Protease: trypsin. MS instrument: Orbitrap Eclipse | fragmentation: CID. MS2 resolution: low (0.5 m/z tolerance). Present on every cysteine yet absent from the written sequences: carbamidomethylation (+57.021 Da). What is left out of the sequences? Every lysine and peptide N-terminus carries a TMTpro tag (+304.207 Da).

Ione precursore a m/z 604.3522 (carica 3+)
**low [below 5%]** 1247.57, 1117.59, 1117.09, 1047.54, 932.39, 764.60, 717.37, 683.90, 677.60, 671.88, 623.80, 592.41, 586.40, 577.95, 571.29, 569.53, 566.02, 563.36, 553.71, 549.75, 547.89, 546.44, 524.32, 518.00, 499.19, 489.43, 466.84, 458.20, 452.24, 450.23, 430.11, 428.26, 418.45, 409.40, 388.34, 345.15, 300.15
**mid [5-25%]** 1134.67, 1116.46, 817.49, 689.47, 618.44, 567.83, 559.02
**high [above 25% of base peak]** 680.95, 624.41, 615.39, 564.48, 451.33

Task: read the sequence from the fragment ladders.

Precursor m/z 604.3522, charge 3+, neutral mass 1810.035 Da.

y series, read from the C-terminus, starting from water plus a proton (19.018):
y1 451.33: +432.31 = K(+304.21)
y2 564.48: +113.15 = L/I
y3 677.60: +113.12 = L/I
Beyond the last y ion, up to the whole peptide (MH+): 1133.44 = residues not identified by this step

b ladder as read from the N-terminus, with a proton (1.007) as the base:
b1 418.45: +417.44 = L/I with the terminal +304.21
b2 489.43: +70.98 = A
b3 618.44: +129.01 = E
b4 689.47: +71.03 = A
b5 817.49: +128.02 = Q
b7 1047.54: +230.05 = a gap consistent with D + D, or E + T, or M + V
b8 1134.67: +87.13 = S
What remains between the final b ion and the whole peptide (MH+, less water)? 658.36 = residues not identified by this step

The steps fix LAEAQ<230.05>SLLK, where a mass stands for residues that they leave open. Each L may be isoleucine.

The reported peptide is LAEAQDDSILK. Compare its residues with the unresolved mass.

- DD: calculated 230.054, observed 230.05
Its calculated mass is 1810.033 Da, and the precursor gives 1810.035.

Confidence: confident
Peaks accounted for:
mz,ion
451.33,y1
564.48,y2
677.60,y3
418.45,b1
489.43,b2
618.44,b3
689.47,b4
817.49,b5
409.40,b5^2
466.84,b6^2
1047.54,b7
524.32,b7^2
1134.67,b8
567.83,b8^2
624.41,b9^2
680.95,b10^2
546.44,y2-H2O
1116.46,b8-H2O
559.02,b8-H2O^2
615.39,b9-H2O^2
671.88,b10-H2O^2
452.24,y1 M+1